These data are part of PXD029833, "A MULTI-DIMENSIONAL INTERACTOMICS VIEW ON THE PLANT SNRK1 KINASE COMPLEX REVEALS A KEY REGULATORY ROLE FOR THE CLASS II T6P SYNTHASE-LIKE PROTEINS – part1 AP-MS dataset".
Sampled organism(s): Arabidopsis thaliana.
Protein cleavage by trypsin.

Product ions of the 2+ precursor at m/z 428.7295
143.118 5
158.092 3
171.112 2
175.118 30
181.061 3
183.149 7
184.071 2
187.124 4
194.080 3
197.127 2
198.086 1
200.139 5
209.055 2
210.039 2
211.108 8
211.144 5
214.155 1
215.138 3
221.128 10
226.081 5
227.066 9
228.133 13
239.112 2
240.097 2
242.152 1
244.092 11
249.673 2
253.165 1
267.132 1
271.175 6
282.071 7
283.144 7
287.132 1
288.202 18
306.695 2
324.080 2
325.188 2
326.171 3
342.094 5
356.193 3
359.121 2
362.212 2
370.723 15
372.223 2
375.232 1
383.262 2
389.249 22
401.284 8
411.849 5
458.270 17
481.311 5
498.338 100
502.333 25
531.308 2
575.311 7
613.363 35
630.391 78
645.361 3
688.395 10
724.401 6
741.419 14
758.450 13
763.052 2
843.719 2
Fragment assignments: [(175.118, "y1"), (288.202, "y2"), (401.284, "y3"), (498.338, "y4"), (249.673, "y4++"), (613.363, "y5"), (741.419, "y6"), (244.092, "b2"), (359.121, "b3"), (158.092, "y1-NH3"), (271.175, "y2-NH3"), (481.311, "y4-NH3"), (724.401, "y6-NH3"), (362.212, "y6-H2O++"), (226.081, "b2-H2O"), (227.066, "b2-NH3"), (342.094, "b3-NH3"), (183.149, "int. PI-CO"), (211.144, "int. PI"), (326.171, "int. DPI")]
Rank 1: DQDPIIR (almost certain)
Modified residues: none
Calculated monoisotopic mass: 855.4450 Da
Intensity explained: 48%
Backbone bonds with an ion: 6 of 6
Observed mass: 855.444 Da
Likely interfering peptide: VQQITIR [z=2] - b2 228.133, b3 356.193, y3 389.249, y4 502.333, y5 630.391, y6 758.450